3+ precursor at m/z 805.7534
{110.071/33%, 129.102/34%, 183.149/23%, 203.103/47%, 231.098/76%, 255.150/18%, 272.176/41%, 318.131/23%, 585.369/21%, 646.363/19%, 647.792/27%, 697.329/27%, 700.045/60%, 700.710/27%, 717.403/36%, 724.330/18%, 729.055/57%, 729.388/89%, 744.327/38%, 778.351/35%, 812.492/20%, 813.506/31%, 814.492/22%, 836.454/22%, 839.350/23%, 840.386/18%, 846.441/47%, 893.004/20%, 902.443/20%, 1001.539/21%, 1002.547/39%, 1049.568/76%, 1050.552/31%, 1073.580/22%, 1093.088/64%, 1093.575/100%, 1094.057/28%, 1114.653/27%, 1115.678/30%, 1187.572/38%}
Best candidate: TESPSEILKEVEAGVEAQNTRK
ID confidence: 90%
Also possible: none
Modified residues: none | Chemical formula: C101H171N29O39 | Mass error: +3.9 ppm | Cleavages seen: 9 of 21 | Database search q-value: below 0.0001 | Source protein: UDP-N-acetylmuramoyl-L-alanyl-D-glutamate--2,6-diaminopimelate ligase (murE, F0RDS9) | Position in protein: 407-428 | Order taken from the database: T1-E2, P4-E6, L8-E12, G14-V15, Q18-K22
Labelled peaks:
- y1-H2O, 129.102
- a2, 203.103
- b2, 231.098
- b3, 318.131
- y5, 646.363
- y19^3, 700.045
- y6, 717.403
- y20^3, 729.055
- y20^3+i, 729.388
- b7, 744.327
- y15^2, 836.454
- y7, 846.441
- y16^2, 893.004
- y9, 1002.547
- y19^2, 1049.568
- y10, 1073.580
- y20^2, 1093.088

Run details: Organisms in this study: Cellulophaga lytica and Pseudosulfitobacter pseudonitzschiae. Experimental condition: material: cells from agar colonies; medium: RMAR agar (1.2% agar). The peptides result from digestion with trypsin. The peptide ions were fragmented by HCD; the mass spectrometer was Orbitrap Exploris 480.